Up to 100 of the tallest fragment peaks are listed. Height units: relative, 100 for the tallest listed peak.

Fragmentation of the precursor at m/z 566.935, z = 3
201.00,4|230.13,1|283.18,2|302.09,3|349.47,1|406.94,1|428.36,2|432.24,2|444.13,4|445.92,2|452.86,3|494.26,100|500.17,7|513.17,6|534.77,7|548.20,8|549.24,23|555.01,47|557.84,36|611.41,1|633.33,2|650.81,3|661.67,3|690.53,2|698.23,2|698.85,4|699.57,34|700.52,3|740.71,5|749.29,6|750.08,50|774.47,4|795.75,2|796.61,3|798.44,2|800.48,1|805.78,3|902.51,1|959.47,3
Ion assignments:
m/z 283.18: y2 +K(+4)K(+4)
m/z 698.23: y6
m/z 650.81: y12^2
m/z 699.57: y13^2 +P
m/z 750.08: y14^2 +T
m/z 201.00: b2 +AE
m/z 302.09: b3 +T
m/z 500.17: b5 +PT
m/z 557.84: b11^2
m/z 549.24: b11-H2O^2
Peptide matches: {"AETPTAAEDDNEGDK(+4)K(+4)": "99%"}
Modified residues: a SILAC label on K15 and a SILAC label on K16; Molecular formula: C67H99[2H]8N19O32; Calculated monoisotopic mass: 1697.7832 Da; Cleavages seen: 7 of 15; Source protein: Eukaryotic translation initiation factor 5B (EIF5B, O60841); Protein positions: 299-314; Taxon: Homo sapiens; Neutral mass: 1697.783 Da

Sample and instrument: The sample was sourced from Homo sapiens. Peptides were produced with trypsin as the protease. Which instrument? LTQ Orbitrap Elite. Expect fragment mass errors of up to 0.5 m/z.